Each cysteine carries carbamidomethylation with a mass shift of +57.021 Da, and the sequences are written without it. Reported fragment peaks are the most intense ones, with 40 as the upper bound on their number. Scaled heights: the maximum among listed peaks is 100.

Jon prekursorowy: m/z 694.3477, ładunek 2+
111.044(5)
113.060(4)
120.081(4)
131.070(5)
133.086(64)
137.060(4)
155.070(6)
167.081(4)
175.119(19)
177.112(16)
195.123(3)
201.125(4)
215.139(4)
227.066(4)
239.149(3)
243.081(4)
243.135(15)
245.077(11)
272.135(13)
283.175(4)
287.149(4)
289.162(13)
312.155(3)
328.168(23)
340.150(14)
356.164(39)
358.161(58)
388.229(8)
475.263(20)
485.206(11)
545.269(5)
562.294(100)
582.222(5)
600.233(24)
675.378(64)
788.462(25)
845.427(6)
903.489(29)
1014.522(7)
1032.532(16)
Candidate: [Gln->pyro-Glu]-QMIEDLISSVNR (99%)
Modified residues: cyclisation to pyroglutamate on the N-terminus; Elemental formula: C58H98N16O21S; Theoretical neutral mass: 1386.6813 Da; Matched intensity: 80%; Bond coverage: 10 of 11; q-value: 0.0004; Measured neutral mass: 1386.681 Da
Peak assignments: y5 562.294 | y6 675.378 | int(IED) 358.161 | b3 356.164 | y8 903.489 | y7 788.462 | b5 600.233 | a3 328.168 | y4 475.263 | y1 175.119 | y9 1032.532 | int(IE) 243.135 | int(IED-H2O) 340.150 | y2 289.162 | y2-NH3 272.135 | int(ED) 245.077 | b4 485.206 | y3 388.229 | y9-H2O 1014.522 | b5-H2O 582.222 | y5-NH3 545.269 | int(IE-CO) 215.139 | int(ED-H2O) 227.066 | b2 243.081 | int(IS) 201.125

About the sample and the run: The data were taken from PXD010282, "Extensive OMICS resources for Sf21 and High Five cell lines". The study's record names Spodoptera frugiperda and Trichoplusia ni. Experimental condition: strain: Sf21; material: cells; extract: tryptic peptides, high pH reversed-phase prefractionated; method: MaxQuant Andromeda peak list, HCD FTMS. Cleavage enzyme: trypsin. Fragment m/z values are singly charged equivalents where a charge could be assigned, and as recorded otherwise.